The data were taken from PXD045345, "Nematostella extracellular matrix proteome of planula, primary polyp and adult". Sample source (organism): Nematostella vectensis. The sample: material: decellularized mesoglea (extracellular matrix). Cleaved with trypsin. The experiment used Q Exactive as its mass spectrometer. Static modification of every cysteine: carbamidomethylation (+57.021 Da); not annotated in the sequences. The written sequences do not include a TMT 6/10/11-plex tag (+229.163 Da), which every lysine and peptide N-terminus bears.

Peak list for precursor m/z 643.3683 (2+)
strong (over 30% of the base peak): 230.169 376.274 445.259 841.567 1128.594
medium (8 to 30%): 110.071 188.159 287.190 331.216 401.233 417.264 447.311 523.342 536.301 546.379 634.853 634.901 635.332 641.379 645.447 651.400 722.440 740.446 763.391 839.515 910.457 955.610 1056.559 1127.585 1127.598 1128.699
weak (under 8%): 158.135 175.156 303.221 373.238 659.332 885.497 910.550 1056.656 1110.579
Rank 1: GNYAQFK
Conf.: 0.99
Monoisotopic mass: 1284.7232 Da
Mass error: -0.9 ppm
Matched intensity: 39%
Cleavages seen: 6 of 6
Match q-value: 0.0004
Protein's organism: Nematostella vectensis
Order not shown by the fragments: none
Peak identities:
376.27  y1
523.34  y2
651.40  y3
722.44  y4
885.50  y5
287.19  b1
401.23  b2
635.33  b4
763.39  b5
910.46  b6
373.24  a2
536.30  a3
634.85  p-NH3 2+
230.17  intact tag